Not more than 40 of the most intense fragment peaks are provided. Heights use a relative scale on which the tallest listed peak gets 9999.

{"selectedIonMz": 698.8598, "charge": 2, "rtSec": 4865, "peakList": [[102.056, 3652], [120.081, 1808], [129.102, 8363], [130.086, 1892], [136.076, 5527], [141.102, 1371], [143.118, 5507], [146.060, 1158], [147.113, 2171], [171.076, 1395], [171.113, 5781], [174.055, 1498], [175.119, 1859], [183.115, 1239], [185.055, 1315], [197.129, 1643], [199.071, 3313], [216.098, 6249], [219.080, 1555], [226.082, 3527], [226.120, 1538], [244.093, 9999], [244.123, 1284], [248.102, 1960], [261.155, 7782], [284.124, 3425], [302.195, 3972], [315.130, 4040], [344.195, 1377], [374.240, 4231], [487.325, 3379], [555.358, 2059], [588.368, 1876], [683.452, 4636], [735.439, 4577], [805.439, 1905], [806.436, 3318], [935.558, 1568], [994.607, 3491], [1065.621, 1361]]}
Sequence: NEAM[Oxidation]TVFTLLNK (prob. 99%)
Chemical formula: C61H101N15O20S
Calculated mass: 1395.7068 Da
Mass error: -1.3 ppm
Explained intensity: 52%
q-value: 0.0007
Source protein: 60S ribosomal protein L7a (PHATRDRAFT_23079, B7GA10)
Location: 82-93
Species: Phaeodactylum tricornutum
Observed mass: 1395.705 Da
Residues the ladder does not order: N1-E2, T5-V6
Peak identities:
mz,ion
102.056,E immonium
120.081,F immonium
129.102,y1-H2O
130.086,y1-NH3
147.113,y1
216.098,a2
219.080,int. AM[Oxidation]
226.082,b2-H2O
244.093,b2
261.155,y2
315.130,b3
374.240,y3
487.325,y4
588.368,y5
735.439,y6
935.558,y8

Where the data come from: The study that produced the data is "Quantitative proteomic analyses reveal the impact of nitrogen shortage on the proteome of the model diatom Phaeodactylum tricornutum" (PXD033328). The specimen is from Phaeodactylum tricornutum. 20 µg protein stacked in NuPAGE gel, in-gel trypsin digestion, tip-based strong cation exchange into 4 fractions, C18 desalting; nanoLC (Reprosil C18, 140 min gradient) on Q Exactive HF, data-dependent MS/MS. Sample details: strain: Pt1 CCMP2561; material: cells; time: 7 days. Cleavage enzyme: trypsin. Instrument: Q Exactive HF (fragmentation by HCD).